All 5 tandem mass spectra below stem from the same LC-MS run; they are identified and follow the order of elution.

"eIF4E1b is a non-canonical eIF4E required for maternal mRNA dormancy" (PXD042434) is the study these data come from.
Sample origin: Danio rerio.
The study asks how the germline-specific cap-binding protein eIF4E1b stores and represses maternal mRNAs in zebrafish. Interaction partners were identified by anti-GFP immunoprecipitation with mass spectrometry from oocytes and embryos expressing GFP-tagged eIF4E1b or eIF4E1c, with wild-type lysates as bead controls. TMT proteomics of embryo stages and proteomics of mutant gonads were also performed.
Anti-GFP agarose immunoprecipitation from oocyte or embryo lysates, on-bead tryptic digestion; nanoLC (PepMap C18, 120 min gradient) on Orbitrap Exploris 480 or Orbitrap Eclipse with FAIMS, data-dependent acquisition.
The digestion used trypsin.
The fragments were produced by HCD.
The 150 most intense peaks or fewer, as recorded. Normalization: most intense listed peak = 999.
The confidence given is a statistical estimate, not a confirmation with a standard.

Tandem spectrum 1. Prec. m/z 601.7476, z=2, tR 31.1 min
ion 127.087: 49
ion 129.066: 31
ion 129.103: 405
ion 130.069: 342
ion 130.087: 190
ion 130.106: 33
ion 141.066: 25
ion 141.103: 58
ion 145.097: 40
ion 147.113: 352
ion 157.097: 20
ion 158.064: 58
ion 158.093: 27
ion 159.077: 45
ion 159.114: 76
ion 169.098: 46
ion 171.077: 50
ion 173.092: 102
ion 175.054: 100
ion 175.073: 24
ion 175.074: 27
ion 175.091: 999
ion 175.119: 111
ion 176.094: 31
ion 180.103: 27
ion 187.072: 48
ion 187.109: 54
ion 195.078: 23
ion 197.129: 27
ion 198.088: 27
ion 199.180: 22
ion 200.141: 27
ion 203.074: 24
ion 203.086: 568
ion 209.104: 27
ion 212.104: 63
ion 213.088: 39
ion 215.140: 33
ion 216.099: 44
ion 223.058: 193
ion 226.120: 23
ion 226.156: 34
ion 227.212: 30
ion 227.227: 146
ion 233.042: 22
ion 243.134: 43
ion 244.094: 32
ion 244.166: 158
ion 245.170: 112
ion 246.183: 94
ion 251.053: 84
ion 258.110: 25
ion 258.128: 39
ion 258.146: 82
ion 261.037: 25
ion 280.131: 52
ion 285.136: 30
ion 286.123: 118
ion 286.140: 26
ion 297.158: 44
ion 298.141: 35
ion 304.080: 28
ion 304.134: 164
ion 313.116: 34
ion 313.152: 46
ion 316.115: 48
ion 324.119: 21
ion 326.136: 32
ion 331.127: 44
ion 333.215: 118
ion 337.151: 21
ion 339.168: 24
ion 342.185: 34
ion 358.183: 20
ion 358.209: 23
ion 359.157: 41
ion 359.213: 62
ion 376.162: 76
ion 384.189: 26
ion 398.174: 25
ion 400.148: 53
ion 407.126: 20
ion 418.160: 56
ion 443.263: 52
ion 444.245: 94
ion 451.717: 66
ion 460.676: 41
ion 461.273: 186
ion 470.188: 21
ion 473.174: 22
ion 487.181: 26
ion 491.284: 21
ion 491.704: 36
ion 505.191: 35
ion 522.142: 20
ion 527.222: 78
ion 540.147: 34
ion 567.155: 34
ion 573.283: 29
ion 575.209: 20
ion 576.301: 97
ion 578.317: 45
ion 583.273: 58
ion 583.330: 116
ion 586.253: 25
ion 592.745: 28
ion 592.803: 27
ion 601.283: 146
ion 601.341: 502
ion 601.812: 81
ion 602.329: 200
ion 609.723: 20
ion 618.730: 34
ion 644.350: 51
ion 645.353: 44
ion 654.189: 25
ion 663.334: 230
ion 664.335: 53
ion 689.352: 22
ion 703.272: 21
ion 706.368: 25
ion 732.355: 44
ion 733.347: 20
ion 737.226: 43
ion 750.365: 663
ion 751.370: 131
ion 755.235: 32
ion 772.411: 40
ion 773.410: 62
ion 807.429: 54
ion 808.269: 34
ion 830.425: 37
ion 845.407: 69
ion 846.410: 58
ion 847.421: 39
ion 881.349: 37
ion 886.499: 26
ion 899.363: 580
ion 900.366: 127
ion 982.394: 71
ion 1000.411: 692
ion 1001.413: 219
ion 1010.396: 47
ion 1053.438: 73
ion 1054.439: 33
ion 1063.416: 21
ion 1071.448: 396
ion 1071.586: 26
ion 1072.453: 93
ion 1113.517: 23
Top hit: MATC[+45.9877]SSDQSVK
Estimated confidence: probable, 90%
Taxon: Danio rerio
Precursor neutral mass: 1201.481 Da
Fragment assignments:
- 129.103: y1-H2O
- 130.087: y1-NH3
- 130.106: y1-H2O iso1
- 145.097: int AT-CO
- 147.113: y1
- 159.114: int SV-CO
- 169.098: int SV-H2O
- 173.092: int AT
- 175.073: int SS
- 175.091: a2
- 176.094: a2 iso1
- 187.109: int SV
- 198.088: int QS-H2O
- 203.086: b2
- 216.099: int QS
- 223.058: int TC[+45.9877]-CO
- 233.042: int TC[+45.9877]-H2O
- 244.094: int DQ
- 246.183: y2
- 251.053: int TC[+45.9877]
- 286.123: b3-H2O
- 304.134: b3
- 313.116: int SDQ-H2O
- 331.127: int SDQ
- 333.215: y3
- 418.160: int SSDQ
- 443.263: y4-H2O
- 444.245: y4-NH3
- 461.273: y4
- 491.704: y9-H2O²⁺
- 527.222: y10-H2O²⁺
- 576.301: y5
- 592.745: precursor-H2O²⁺
- 663.334: y6
- 664.335: y6 iso1
- 732.355: y7-H2O
- 750.365: y7
- 751.370: y7 iso1
- 881.349: y8-H2O
- 899.363: y8
- 900.366: y8 iso1
- 982.394: y9-H2O
- 1000.411: y9
- 1001.413: y9 iso1
- 1053.438: y10-H2O
- 1054.439: y10-H2O iso1
- 1071.448: y10
- 1072.453: y10 iso1

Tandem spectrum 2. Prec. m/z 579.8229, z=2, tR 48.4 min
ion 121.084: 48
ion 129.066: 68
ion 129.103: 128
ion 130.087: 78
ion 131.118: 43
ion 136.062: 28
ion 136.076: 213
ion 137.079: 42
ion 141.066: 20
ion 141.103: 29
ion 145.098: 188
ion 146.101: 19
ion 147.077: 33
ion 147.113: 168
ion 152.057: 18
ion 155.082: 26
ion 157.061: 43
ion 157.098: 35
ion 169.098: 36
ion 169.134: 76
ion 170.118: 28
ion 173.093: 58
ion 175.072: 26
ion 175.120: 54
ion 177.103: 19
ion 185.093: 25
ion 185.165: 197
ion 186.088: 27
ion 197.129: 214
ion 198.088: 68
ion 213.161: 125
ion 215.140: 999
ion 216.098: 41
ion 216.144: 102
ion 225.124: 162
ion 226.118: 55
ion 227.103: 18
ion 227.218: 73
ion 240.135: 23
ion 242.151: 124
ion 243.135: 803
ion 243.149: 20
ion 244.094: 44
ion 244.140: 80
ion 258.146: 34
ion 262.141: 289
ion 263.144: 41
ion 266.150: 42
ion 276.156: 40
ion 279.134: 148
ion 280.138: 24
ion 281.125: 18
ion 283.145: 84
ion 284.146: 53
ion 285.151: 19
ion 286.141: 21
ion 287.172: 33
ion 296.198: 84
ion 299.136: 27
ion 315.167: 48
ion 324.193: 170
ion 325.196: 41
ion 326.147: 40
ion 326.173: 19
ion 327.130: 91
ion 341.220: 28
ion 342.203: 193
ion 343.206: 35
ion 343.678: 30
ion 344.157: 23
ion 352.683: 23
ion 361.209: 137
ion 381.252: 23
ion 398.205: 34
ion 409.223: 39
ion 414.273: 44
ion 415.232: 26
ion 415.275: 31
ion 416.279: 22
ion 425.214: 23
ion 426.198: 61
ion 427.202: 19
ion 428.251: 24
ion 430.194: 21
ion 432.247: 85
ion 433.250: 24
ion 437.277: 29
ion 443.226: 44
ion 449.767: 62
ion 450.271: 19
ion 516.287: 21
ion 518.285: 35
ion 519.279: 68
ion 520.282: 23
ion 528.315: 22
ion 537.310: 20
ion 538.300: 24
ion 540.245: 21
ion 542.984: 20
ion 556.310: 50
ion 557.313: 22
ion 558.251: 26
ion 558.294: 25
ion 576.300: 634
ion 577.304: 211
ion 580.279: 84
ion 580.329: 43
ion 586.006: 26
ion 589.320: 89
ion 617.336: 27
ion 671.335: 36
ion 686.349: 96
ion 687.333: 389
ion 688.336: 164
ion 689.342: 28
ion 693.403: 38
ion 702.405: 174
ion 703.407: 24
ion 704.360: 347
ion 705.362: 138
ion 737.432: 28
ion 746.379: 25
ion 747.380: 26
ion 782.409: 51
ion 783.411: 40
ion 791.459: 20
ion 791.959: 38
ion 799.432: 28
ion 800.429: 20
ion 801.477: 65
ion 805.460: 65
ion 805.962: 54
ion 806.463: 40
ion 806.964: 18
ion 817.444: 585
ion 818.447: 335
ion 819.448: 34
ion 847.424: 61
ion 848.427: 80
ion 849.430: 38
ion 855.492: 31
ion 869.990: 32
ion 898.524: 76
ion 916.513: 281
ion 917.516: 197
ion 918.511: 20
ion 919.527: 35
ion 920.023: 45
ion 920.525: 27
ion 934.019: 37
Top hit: ELVLQGSAVDK
Estimated confidence: confident, 99%
Precursor error: +1.8 ppm
Matched intensity: 64%
Bond coverage: 9 of 10
Taxon: Danio rerio
Precursor neutral mass: 1157.631 Da
Fragment assignments:
- 129.103: y1-H2O
- 130.087: y1-NH3
- 147.113: y1
- 185.165: int LV-CO
- 186.088: int QG
- 198.088: int GSA-H2O
- 213.161: int LV
- 215.140: a2
- 216.098: int GSA
- 216.144: a2 iso1
- 225.124: b2-H2O
- 240.135: int SAV-H2O
- 242.151: int LQ
- 243.135: b2
- 244.140: b2 iso1
- 258.146: int SAV
- 262.141: y2
- 263.144: y2 iso1
- 286.141: int AVD
- 315.167: int GSAV
- 324.193: b3-H2O
- 325.196: b3-H2O iso1
- 341.220: int VLQ
- 342.203: b3
- 343.206: b3 iso1
- 343.678: y7-H2O²⁺
- 344.157: int QGSA
- 352.683: y7²⁺
- 361.209: y3
- 409.223: y8²⁺
- 432.247: y4
- 433.250: y4 iso1
- 437.277: b4-H2O
- 519.279: y5
- 520.282: y5 iso1
- 558.294: y6-H2O
- 576.300: y6
- 577.304: y6 iso1
- 686.349: y7-H2O
- 687.333: y7-NH3
- 688.336: y7-NH3 iso1
- 689.342: y7-NH3 iso2
- 704.360: y7
- 705.362: y7 iso1
- 799.432: y8-H2O
- 800.429: y8-H2O iso1
- 817.444: y8
- 818.447: y8 iso1
- 819.448: y8 iso2
- 916.513: y9
- 917.516: y9 iso1
- 918.511: y9 iso2

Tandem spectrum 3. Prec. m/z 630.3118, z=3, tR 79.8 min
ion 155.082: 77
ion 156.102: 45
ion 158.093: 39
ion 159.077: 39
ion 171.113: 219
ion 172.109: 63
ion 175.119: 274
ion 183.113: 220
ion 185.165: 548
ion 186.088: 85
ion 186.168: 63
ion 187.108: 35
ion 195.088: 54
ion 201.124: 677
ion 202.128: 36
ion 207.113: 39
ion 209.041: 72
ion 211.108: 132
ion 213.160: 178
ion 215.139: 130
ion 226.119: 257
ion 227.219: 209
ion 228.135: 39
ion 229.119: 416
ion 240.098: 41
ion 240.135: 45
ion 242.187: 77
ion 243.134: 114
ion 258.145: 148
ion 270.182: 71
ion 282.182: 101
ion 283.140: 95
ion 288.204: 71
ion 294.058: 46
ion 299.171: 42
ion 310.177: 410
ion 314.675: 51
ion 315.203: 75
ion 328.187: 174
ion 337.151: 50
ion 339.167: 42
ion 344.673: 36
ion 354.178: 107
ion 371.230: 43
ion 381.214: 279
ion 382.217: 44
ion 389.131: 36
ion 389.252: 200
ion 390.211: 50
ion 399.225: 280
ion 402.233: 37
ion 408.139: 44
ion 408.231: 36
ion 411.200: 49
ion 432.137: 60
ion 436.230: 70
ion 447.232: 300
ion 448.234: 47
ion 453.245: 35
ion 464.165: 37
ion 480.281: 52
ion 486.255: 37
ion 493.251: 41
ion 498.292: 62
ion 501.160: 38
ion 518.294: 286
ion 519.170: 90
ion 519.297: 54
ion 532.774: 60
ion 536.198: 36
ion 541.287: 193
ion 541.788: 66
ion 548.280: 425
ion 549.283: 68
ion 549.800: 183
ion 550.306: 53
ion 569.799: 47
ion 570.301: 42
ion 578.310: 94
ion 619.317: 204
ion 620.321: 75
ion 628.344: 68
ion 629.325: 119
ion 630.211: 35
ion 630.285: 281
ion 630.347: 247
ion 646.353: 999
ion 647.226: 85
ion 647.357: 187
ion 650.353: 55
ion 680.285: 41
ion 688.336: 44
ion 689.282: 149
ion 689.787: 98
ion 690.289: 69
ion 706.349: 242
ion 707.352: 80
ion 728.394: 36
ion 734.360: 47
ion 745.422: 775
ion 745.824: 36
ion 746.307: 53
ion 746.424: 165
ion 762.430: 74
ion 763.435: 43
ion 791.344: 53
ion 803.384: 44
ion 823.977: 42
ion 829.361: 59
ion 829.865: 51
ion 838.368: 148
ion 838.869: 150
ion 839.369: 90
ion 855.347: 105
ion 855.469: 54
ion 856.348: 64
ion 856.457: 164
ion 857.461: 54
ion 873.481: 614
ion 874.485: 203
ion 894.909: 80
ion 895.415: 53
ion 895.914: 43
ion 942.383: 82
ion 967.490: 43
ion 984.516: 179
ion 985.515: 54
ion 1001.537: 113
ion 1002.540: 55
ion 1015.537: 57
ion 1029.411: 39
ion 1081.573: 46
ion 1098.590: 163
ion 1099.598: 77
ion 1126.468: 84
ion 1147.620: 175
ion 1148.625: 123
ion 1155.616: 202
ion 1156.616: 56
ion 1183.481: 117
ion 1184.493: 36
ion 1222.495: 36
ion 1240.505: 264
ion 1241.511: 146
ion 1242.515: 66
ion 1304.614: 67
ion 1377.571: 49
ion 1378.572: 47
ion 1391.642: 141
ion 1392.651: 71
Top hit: EVVAVSC[+45.9877]GPQQVQETIR
Estimated confidence: probable, 90%
Taxon: Danio rerio
Precursor neutral mass: 1887.914 Da
Fragment assignments:
- 155.082: int GP
- 158.093: y1-NH3
- 171.113: int VA
- 175.119: y1
- 187.108: int VS
- 201.124: a2
- 202.128: a2 iso1
- 211.108: b2-H2O
- 215.139: int TI
- 226.119: int PQ
- 228.135: int QV
- 229.119: b2
- 240.135: int AVS-H2O
- 258.145: int AVS
- 270.182: int VVA
- 283.140: int GPQ
- 288.204: y2
- 294.058: int SC[+45.9877]G
- 310.177: b3-H2O
- 314.675: y5-H2O²⁺
- 328.187: b3
- 354.178: int PQQ
- 371.230: a4
- 381.214: b4-H2O
- 382.217: b4-H2O iso1
- 389.252: y3
- 399.225: b4
- 411.200: int GPQQ
- 432.137: int C[+45.9877]GPQ
- 453.245: int PQQV
- 480.281: b5-H2O
- 498.292: b5
- 518.294: y4
- 519.297: y4 iso1
- 541.287: y9-NH3²⁺
- 541.788: y9-NH3²⁺ iso1
- 549.800: y9²⁺
- 550.306: y9²⁺ iso1
- 569.799: y10-NH3²⁺
- 570.301: y10-NH3²⁺ iso1
- 578.310: y10²⁺
- 628.344: y5-H2O
- 646.353: y5
- 647.357: y5 iso1
- 728.394: y6-NH3
- 745.422: y6
- 746.424: y6 iso1
- 791.344: b8
- 855.469: y7-H2O
- 856.457: y7-NH3
- 857.461: y7-NH3 iso1
- 873.481: y7
- 874.485: y7 iso1
- 984.516: y8-NH3
- 985.515: y8-NH3 iso1
- 1001.537: y8
- 1002.540: y8 iso1
- 1081.573: y9-NH3
- 1098.590: y9
- 1099.598: y9 iso1
- 1155.616: y10
- 1156.616: y10 iso1
- 1304.614: y11
- 1391.642: y12
- 1392.651: y12 iso1

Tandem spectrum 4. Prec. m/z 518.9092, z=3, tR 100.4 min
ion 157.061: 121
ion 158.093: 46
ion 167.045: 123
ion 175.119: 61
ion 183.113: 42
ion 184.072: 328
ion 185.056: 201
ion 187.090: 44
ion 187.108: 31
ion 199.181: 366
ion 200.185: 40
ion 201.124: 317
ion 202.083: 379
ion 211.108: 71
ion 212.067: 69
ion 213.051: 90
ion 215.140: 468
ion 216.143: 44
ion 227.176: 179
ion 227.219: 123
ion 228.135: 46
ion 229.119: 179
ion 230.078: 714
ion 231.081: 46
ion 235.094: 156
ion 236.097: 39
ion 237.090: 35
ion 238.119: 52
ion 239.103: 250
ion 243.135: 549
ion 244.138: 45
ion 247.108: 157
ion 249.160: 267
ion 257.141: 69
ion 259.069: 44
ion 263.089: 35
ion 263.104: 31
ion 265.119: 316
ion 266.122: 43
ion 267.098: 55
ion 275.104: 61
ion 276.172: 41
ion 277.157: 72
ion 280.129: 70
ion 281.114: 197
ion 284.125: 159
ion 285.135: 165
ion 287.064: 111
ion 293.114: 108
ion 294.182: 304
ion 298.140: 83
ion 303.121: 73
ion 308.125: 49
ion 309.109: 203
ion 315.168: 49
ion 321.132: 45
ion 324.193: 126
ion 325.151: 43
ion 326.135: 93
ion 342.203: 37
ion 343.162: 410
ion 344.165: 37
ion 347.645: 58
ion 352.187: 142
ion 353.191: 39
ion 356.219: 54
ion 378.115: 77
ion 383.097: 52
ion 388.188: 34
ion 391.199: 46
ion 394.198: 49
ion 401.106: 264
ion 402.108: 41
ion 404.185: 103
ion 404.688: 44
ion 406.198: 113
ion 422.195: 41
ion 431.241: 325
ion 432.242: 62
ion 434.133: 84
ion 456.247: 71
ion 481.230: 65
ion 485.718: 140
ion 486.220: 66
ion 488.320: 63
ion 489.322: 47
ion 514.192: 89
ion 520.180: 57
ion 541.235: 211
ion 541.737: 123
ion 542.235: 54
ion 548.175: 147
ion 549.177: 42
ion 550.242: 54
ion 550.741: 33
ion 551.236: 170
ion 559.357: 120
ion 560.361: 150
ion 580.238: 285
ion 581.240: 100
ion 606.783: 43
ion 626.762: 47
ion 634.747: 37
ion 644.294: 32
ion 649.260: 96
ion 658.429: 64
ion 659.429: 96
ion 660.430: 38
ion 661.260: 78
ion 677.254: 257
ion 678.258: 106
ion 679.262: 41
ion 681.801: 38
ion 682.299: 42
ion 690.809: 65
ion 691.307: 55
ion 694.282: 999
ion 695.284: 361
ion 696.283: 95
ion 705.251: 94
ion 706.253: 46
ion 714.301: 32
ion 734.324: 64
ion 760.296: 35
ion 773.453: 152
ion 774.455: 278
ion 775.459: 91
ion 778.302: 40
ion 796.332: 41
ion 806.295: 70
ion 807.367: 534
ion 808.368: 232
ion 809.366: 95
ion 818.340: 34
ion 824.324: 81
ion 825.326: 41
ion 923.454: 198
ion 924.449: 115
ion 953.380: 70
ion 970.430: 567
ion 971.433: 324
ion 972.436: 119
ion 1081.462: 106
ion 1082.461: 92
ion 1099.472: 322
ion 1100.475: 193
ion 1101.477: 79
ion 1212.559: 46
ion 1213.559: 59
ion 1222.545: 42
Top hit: NDLLEYINC[+45.9877]HFK
Estimated confidence: probable, 90%
Taxon: Danio rerio
Precursor neutral mass: 1553.706 Da
Fragment assignments:
- 199.181: int LL-CO
- 200.185: int LL-CO iso1
- 201.124: int DL-CO
- 202.083: a2
- 212.067: b2-H2O
- 213.051: b2-NH3
- 215.140: int LE-CO
- 216.143: int LE-CO iso1
- 227.176: int LL
- 228.135: int IN
- 229.119: int DL
- 230.078: b2
- 231.081: b2 iso1
- 243.135: int LE
- 244.138: int LE iso1
- 257.141: int HF-CO
- 259.069: int C[+45.9877]H-CO
- 265.119: int EY-CO
- 266.122: int EY-CO iso1
- 275.104: int EY-H2O
- 276.172: y2-H2O
- 277.157: y2-NH3
- 285.135: int HF
- 287.064: int C[+45.9877]H
- 293.114: int EY
- 294.182: y2
- 315.168: a3
- 325.151: b3-H2O
- 326.135: b3-NH3
- 342.203: int DLL
- 343.162: b3
- 344.165: b3 iso1
- 347.645: y5²⁺
- 356.219: int LLE
- 388.188: int LEY-H2O
- 391.199: int YIN
- 401.106: int NC[+45.9877]H
- 402.108: int NC[+45.9877]H iso1
- 404.185: y6²⁺
- 404.688: y6²⁺ iso1
- 406.198: int LEY
- 431.241: y3
- 432.242: y3 iso1
- 434.133: int C[+45.9877]HF
- 456.247: b4
- 485.718: y7²⁺
- 486.220: y7²⁺ iso1
- 514.192: int INC[+45.9877]H
- 541.235: y8-H2O²⁺
- 541.737: y8-H2O²⁺ iso1
- 542.235: y8-H2O²⁺ iso2
- 548.175: int NC[+45.9877]HF
- 549.177: int NC[+45.9877]HF iso1
- 550.242: y8²⁺
- 550.741: y8²⁺ iso1
- 580.238: y4
- 581.240: y4 iso1
- 606.783: y9²⁺
- 677.254: y5-NH3
- 678.258: y5-NH3 iso1
- 679.262: y5-NH3 iso2
- 694.282: y5
- 695.284: y5 iso1
- 696.283: y5 iso2
- 807.367: y6
- 808.368: y6 iso1
- 809.366: y6 iso2
- 970.430: y7
- 971.433: y7 iso1
- 972.436: y7 iso2
- 1081.462: y8-H2O
- 1082.461: y8-H2O iso1
- 1099.472: y8
- 1100.475: y8 iso1
- 1101.477: y8 iso2
- 1212.559: y9
- 1213.559: y9 iso1

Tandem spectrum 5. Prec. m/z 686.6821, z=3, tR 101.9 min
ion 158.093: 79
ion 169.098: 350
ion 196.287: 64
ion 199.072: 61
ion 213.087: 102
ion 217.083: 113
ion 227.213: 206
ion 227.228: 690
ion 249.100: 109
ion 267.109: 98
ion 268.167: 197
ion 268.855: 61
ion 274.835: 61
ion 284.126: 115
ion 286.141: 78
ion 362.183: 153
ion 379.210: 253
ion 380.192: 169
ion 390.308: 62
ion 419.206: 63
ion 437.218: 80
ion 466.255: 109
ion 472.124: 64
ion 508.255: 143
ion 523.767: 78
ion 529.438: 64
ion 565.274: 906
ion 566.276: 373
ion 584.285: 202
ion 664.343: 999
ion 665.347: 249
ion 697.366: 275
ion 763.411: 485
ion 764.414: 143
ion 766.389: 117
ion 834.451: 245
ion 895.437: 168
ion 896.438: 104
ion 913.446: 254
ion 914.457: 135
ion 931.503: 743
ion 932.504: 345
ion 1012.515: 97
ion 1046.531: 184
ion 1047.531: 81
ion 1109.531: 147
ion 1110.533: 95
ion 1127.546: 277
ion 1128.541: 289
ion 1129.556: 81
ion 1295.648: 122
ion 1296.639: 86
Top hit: EHLGFLSEVDPAVVGEFGR
Estimated confidence: confident, 99%
Precursor error: +1.3 ppm
Matched intensity: 86%
Bond coverage: 14 of 18
Taxon: Danio rerio
Precursor neutral mass: 2057.024 Da
Fragment assignments:
- 158.093: y1-NH3
- 169.098: int PA
- 199.072: int SE-H2O
- 213.087: int DP
- 217.083: int SE
- 249.100: b2-H2O
- 267.109: b2
- 268.167: int PAV
- 284.126: int DPA
- 286.141: int VGE
- 362.183: b3-H2O
- 379.210: y3
- 380.192: b3
- 419.206: b4-H2O
- 437.218: b4
- 466.255: y9²⁺
- 508.255: y4
- 523.767: y10²⁺
- 565.274: y5
- 566.276: y5 iso1
- 584.285: b5
- 664.343: y6
- 665.347: y6 iso1
- 697.366: b6
- 763.411: y7
- 764.414: y7 iso1
- 766.389: b7-H2O
- 834.451: y8
- 895.437: b8-H2O
- 896.438: b8-H2O iso1
- 913.446: b8
- 914.457: b8 iso1
- 931.503: y9
- 932.504: y9 iso1
- 1012.515: b9
- 1046.531: y10
- 1047.531: y10 iso1
- 1109.531: b10-H2O
- 1110.533: b10-H2O iso1
- 1127.546: b10
- 1128.541: b10 iso1